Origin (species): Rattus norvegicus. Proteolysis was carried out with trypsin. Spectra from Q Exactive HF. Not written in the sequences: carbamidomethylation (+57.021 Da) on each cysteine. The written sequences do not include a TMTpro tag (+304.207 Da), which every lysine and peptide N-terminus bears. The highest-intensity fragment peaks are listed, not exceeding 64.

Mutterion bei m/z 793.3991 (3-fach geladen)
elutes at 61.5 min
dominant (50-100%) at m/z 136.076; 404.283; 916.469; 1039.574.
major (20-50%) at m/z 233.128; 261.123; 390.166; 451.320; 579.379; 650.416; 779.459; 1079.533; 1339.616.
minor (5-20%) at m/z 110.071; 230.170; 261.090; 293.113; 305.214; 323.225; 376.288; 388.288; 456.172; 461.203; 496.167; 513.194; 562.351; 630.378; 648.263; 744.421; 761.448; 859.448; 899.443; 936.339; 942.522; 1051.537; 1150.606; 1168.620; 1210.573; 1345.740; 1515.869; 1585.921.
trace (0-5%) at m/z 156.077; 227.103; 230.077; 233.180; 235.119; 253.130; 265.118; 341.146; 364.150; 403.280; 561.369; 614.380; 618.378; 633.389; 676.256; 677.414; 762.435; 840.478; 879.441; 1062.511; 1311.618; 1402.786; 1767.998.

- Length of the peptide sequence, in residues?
  15 residues in total.

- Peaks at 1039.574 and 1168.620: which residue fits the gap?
  For a gap of 129.046, the match is glutamate (E), with residue mass 129.043.

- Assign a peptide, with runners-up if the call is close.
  {"VPENDGYMEPYEAQK": "99%"}

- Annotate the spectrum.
  451.32 y1 | 579.38 y2 | 650.42 y3 | 779.46 y4 | 942.52 y5 | 1039.57 y6 | 1168.62 y7 | 404.28 b1 | 630.38 b3 | 744.42 b4 | 859.45 b5 | 916.47 b6 | 1079.53 b7 | 1210.57 b8 | 1339.62 b9 | 561.37 y2-H2O | 562.35 y2-NH3 | 633.39 y3-NH3 | 761.45 y4-H2O | 762.44 y4-NH3 | 1150.61 y7-H2O | 899.44 b6-NH3 | 1062.51 b7-NH3 | 376.29 a1 | 1051.54 a7 | 1311.62 a9 | 227.10 PE internal | 230.08 ND internal | 233.13 PY-CO internal | 261.09 ME internal | 261.12 PY internal | 265.12 YE-CO internal | 293.11 YE internal | 341.15 PEN internal | 364.15 YEA internal | 390.17 EPY internal | 456.17 PEND internal | 461.20 PYEA internal | 513.19 PENDG internal | 676.26 PENDGY internal | 136.08 immonium Y | 305.21 cleaved tag

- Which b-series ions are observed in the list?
  b1, b3, b4, b5, b6, b7, b8 and b9.